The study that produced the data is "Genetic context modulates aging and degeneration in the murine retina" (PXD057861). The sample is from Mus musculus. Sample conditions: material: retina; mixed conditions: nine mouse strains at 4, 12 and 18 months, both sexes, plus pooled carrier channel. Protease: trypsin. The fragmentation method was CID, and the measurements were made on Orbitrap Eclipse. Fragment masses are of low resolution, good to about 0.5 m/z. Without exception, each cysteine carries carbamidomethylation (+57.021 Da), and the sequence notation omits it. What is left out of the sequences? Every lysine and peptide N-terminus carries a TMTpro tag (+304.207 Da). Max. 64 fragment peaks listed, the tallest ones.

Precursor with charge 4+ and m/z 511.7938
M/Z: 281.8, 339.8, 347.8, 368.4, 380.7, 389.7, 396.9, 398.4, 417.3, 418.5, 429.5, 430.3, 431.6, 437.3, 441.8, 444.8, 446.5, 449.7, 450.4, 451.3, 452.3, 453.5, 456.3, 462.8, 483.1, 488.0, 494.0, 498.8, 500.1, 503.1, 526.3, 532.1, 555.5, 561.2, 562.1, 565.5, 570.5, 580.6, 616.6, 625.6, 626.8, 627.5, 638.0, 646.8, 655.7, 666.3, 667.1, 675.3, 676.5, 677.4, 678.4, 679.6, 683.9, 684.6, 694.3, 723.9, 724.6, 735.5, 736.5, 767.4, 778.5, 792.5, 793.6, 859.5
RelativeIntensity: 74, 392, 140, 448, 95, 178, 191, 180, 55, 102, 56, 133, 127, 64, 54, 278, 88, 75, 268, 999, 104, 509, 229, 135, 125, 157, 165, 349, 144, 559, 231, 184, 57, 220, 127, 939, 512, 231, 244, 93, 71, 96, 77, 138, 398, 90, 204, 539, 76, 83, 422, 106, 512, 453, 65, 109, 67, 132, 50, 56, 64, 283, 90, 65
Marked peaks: y(1) (451.3); y(3) (694.3); y(3)²⁺ (347.8); y(4)²⁺ (398.4); y(7)²⁺ (570.5); y(9)²⁺ (655.7); y(10)²⁺ (683.9); b(1) (418.5); b(2) (565.5); b(3) (678.4); b(4) (735.5); b(5) (792.5); b(6)²⁺ (453.5); b(8)²⁺ (561.2); b(9)²⁺ (625.6); y(3)-NH3 (677.4); y(4)-NH3 (778.5); b(9)-H2O²⁺ (616.6); b(10)-H2O²⁺ (667.1); y(1) 13C (452.3); b(4) 13C (736.5); b(5) 13C (793.6)
Proposed sequence: LFIGGLNTETNEK [very high, 99%]
Calculated mass: 2043.1498 Da; Matched intensity: 47%; Cleavages seen: 10 of 12; Order taken from the database: N7-T8, N11-E12